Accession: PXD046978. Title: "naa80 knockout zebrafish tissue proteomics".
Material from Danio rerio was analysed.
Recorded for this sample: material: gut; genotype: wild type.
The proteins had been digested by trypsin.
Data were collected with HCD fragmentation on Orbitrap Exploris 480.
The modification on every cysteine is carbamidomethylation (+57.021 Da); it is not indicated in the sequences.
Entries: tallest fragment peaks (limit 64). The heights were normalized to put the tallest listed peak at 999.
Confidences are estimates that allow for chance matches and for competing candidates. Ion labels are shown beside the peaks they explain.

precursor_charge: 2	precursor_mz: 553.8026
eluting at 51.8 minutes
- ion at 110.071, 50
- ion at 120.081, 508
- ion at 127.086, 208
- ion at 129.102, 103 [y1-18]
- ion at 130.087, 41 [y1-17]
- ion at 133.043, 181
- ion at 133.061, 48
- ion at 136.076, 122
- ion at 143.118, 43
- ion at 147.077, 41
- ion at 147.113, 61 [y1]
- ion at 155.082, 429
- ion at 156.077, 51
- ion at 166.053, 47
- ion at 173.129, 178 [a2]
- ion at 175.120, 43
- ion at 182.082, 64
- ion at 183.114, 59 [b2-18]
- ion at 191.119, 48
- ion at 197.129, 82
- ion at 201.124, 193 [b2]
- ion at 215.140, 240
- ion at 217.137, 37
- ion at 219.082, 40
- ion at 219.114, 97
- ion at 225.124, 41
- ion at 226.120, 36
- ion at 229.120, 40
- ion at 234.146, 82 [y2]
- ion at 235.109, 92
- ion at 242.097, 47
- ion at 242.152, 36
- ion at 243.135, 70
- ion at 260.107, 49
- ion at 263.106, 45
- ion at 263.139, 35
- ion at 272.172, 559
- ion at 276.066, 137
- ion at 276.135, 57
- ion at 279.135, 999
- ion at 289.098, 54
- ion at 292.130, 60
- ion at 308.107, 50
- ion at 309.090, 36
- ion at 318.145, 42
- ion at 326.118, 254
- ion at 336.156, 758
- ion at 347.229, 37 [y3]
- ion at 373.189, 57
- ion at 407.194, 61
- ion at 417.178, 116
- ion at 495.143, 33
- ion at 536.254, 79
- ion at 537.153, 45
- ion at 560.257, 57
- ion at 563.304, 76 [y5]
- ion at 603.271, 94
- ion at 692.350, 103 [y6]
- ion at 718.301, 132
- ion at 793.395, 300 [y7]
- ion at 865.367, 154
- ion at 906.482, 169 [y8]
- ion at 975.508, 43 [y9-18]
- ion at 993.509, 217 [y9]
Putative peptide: LSLTESEISK
Conf.: 0.99
Alternative assignments: none
Modified residues: none | Chemical formula: C47H83N11O19 | Explained intensity: 20% | Cleavages seen: 8 of 9 | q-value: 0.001 | Protein match: Core histone macro-H2A.2 isoform X1 (macroh2a2, A0AC58H129) | Taxon: Danio rerio | Measured neutral mass: 1105.591 Da | Order not fixed by the main ion series: S6-E7